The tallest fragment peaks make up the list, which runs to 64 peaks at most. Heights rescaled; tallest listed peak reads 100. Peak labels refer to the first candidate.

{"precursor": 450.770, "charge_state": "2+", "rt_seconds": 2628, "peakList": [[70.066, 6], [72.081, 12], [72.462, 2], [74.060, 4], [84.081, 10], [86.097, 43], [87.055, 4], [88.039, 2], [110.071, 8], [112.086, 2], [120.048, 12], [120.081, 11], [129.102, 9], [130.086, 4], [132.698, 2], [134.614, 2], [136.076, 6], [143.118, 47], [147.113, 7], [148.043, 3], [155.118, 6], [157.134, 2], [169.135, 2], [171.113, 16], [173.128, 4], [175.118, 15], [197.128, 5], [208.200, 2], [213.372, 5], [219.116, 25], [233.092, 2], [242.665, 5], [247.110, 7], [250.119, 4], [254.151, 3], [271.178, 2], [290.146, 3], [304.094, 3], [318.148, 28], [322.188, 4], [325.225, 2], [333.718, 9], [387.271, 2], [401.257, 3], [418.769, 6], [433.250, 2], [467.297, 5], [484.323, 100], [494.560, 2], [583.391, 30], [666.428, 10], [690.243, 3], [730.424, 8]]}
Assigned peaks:
y1 +R	175.12
y3 +VI	387.27
y4 +P	484.32
y4(2+)	242.67
y5 +V	583.39
y6 +M(+15.99)	730.42
b2 +GL	171.11
b3 +M(+15.99)	318.15
y2-NH3	271.18
y4-NH3	467.30
y6-CH4SO	666.43
b3-CH4SO	254.15
a2	143.12
parent-CH4SO(2+)	418.77
internal VP-CO	169.14
internal VP	197.13
internal M(+15.99)V-CO	219.12
internal M(+15.99)V	247.11
imm P	70.07
imm V	72.08
imm L/I	86.10
imm R-NH3	112.09
Sequence: GLM(+15.99)VPVIR
Estimated probability: 99%
Competing matches: n/a
PTMs: oxidation on M3; Matched intensity: 73%; Bond coverage: 5 of 7; Measured neutral mass: 899.525 Da

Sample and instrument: The sample derives from Maribacter sp. MAR_2009_72. Experimental condition: strain: MAR_2009_72 (DSM 29384); material: cells; medium: HaHa_100V with 0.3 g/L casamino acids; treatment: galactose; dose: 2 g/L; time: harvest at OD600 0.25. Enzyme: trypsin. Instrument = Q Exactive HF; fragmentation = HCD.